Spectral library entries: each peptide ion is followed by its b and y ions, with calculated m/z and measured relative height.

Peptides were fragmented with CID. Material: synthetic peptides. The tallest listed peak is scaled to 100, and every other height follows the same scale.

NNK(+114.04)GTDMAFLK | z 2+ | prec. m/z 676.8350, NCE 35
229.093 3 b2
260.197 10 y2
305.175 2 y5++
372.667 3 b6++
407.265 16 y3
413.212 3 y7++
438.187 3 b7++
441.723 2 y8++
471.231 32 b3
473.706 2 b8++
478.302 12 y4
528.253 10 b4
547.240 5 b9++
562.792 48 y9++
603.782 7 b10++
609.343 25 y5
619.814 100 y10++
629.300 8 b5
724.370 13 y6
744.327 9 b6
825.417 34 y7
875.368 5 b7
882.439 97 y8
946.405 4 b8
1093.473 10 b9
1124.577 14 y9
1206.557 11 b10

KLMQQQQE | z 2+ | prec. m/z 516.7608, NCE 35
148.060 8 y1
242.186 19 b2
276.119 34 y2
373.227 65 b3
379.205 20 b6++
404.178 23 y3
443.234 100 b7++
501.285 62 b4
532.236 31 y4
629.344 49 b5
660.295 45 y5
757.403 95 b6
791.335 30 y6
885.461 82 b7

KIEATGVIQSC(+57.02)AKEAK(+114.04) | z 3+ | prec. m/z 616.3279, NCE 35
186.118 1 b3++
221.637 1 b4++
231.121 2 y3++
242.186 14 b2
261.156 58 y1
272.160 8 b5++
295.169 1 y4++
330.687 7 y5++
332.193 26 y2
350.205 5 b7++
371.229 13 b3
406.747 11 b8++
410.703 10 y6++
442.266 22 b4
454.219 25 y7++
461.235 13 y3
470.777 25 b9++
514.293 28 b10++
518.248 31 y8++
543.314 31 b5
574.790 37 y9++
589.330 46 y4
594.308 98 b11++
600.335 35 b6
624.324 7 y10++
629.827 4 b12++
652.835 16 y11++
660.367 36 y5
693.874 12 b13++
699.404 100 b7
703.359 10 y12++
738.877 19 y13++
758.395 49 b14++
793.914 80 b15++
803.399 67 y14++
812.488 62 b8
820.398 31 y6
859.941 92 y15++
907.430 63 y7
940.546 17 b9
1027.578 4 b10
1035.489 9 y8
1187.609 3 b11

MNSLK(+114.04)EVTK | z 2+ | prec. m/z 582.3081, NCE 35
246.091 30 b2
248.160 19 y2
333.123 16 b3
347.229 14 y3
359.708 1 y5++
416.250 3 y6++
446.207 5 b4
458.731 5 b7++
459.766 22 y7++
476.271 45 y4
509.255 3 b8++
516.788 51 y8++
688.345 20 b5
718.409 74 y5
817.387 8 b6
831.493 33 y6
916.456 22 b7
918.525 100 y7
1017.503 20 b8
1032.568 19 y8

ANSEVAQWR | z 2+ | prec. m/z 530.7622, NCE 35
175.119 11 y1
186.087 16 b2
273.119 8 b3
361.198 57 y2
402.162 19 b4
438.222 11 y7++
489.257 43 y3
495.244 8 y8++
501.230 38 b5
560.294 100 y4
572.267 11 b6
659.362 62 y5
700.326 22 b7
788.405 22 y6
875.437 51 y7
886.405 11 b8

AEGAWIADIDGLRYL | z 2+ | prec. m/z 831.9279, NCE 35
258.108 3 b3
295.165 14 y2
329.146 5 b4
451.266 43 y3
515.225 18 b5
564.350 7 y4
621.372 33 y5
628.309 41 b6
667.859 4 y11++
684.849 73 b13++
699.346 15 b7
731.888 3 y13++
736.399 42 y6
766.381 45 b14++
796.409 5 y14++
814.373 20 b8
849.483 18 y7
927.457 22 b9
964.510 43 y8
1035.547 100 y9
1042.484 18 b10
1099.505 6 b11
1148.631 49 y10
1212.589 27 b12
1334.710 23 y11
1368.691 38 b13
1462.769 4 y13

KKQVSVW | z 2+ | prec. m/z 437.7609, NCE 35
205.097 71 y1
257.197 3 b2
286.182 2 b5++
304.166 14 y2
335.716 12 b6++
385.256 5 b3
391.198 3 y3
484.324 15 b4
490.266 3 y4
571.356 11 b5
618.325 4 y5
670.425 100 b6
746.420 9 y6

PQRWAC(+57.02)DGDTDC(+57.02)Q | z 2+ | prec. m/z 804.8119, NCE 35
307.107 21 y2
382.220 12 b3
422.134 6 y3
457.701 1 b7++
486.211 2 b8++
523.182 14 y4
543.725 6 b9++
568.299 10 b4
594.249 3 b10++
638.209 5 y5
639.336 34 b5
651.762 34 b11++
692.256 2 y11++
695.230 31 y6
731.777 100 b12++
756.286 5 y12++
914.394 81 b7
970.288 20 y8
971.415 15 b8
1041.325 7 y9
1086.442 59 b9
1187.490 14 b10
1227.404 10 y10
1302.517 55 b11
1383.505 10 y11
1462.547 7 b12

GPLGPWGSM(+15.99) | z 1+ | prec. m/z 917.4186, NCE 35
310.107 2 y3
325.187 2 b4
422.240 5 b5
496.186 8 y4
593.239 66 y5
608.319 71 b6
650.260 100 y6
665.341 42 b7
752.373 36 b8
763.344 14 y7
860.397 6 y8

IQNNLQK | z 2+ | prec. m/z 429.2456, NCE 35
147.113 10 y1
242.150 30 b2
275.171 6 y2
356.193 3 b3
372.704 22 y6++
388.255 6 y3
470.236 5 b4
502.298 8 y4
583.320 5 b5
616.341 100 y5
711.378 11 b6
744.400 14 y6